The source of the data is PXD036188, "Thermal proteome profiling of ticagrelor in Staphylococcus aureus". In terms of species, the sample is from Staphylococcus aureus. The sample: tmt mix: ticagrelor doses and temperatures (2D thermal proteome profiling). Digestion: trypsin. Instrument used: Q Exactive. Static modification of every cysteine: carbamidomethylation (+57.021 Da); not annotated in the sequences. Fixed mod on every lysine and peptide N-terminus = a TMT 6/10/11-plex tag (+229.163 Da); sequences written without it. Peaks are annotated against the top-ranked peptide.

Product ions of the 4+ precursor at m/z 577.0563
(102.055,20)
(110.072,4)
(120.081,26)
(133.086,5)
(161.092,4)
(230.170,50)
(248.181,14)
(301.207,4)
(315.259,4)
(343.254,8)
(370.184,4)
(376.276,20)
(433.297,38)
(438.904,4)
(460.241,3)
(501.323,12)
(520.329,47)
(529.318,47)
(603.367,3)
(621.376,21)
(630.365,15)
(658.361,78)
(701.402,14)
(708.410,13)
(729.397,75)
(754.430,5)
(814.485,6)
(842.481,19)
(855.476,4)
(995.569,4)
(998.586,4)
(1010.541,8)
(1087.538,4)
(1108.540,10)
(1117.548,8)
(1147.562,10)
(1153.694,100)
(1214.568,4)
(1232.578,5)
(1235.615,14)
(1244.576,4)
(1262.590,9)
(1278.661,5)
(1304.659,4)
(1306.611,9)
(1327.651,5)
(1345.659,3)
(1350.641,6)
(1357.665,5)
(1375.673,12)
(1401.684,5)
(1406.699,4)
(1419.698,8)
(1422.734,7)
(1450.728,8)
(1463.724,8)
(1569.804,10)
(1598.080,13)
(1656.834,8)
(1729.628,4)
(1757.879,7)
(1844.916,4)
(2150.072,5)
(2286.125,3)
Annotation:
  376.276 y1+
  433.297 y2+
  520.329 y3+
  621.376 y4+
  708.410 y5+
  855.476 y6+
  1350.641 y10+
  1463.724 y11+
  343.254 b1+
  529.318 b3+
  658.361 b4+
  729.397 b5+
  842.481 b6+
  1108.540 b8+
  1450.728 b11+
  603.367 y4-H2O+
  1304.659 b10-H2O+
  315.259 a1+
  501.323 a3+
  630.365 a4+
  701.402 a5+
  814.485 a6+
  1422.734 a11+
  102.055 imm E
  120.081 imm F
  230.170 intact tag
Rank 1: LGEEAIIDLTQFSTSGK with a calcium ion in place of two protons (+37.947 Da); the site is not settled, fairly confident
Neutral mass: 2304.196 Da